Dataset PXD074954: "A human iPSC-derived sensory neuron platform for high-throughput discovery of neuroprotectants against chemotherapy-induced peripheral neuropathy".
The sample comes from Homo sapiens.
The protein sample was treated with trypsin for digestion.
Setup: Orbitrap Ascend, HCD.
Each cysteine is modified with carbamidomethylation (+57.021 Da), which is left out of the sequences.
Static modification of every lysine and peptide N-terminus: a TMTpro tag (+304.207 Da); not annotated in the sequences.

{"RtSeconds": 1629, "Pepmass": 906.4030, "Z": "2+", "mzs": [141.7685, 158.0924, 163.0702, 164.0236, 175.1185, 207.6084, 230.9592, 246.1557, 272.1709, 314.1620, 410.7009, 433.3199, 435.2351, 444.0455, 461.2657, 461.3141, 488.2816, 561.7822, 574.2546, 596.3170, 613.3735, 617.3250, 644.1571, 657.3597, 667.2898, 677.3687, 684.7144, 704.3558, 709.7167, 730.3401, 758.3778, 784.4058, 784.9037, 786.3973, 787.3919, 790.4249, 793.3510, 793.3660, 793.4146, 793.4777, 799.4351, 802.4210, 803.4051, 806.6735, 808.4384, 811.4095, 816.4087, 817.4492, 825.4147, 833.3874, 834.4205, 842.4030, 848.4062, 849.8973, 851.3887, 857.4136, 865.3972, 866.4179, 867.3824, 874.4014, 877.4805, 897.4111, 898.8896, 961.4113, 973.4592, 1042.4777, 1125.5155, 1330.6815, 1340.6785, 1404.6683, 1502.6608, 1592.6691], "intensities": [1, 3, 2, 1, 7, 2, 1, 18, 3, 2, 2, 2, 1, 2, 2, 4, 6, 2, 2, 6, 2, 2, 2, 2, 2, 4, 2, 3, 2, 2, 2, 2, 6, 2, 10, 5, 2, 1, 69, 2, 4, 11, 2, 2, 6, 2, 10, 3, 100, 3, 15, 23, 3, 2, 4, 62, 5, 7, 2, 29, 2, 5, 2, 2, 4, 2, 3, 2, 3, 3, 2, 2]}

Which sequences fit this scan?
RM[+15.9949]S[+79.9663]ADM[+15.9949]SEIEAR
Estimated confidence: 99%

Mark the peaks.
y1 175.12; y2 246.16; y4 488.28; y5 617.33; y6 704.36; y7 851.39; b1 461.31; b5 961.41; y1-NH3 158.09; y7-CH4SO 787.39; y7-H2O 833.39; y9-CH4SO 973.46; b3-H3PO4 677.37; b5-CH4SO 897.41; a1 433.32; precursor-H3PO4++ 857.41; precursor-CH4SO++ 874.40

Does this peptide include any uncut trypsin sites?
1, after R1.

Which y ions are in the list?
y1, y2, y4, y5, y6 and y7.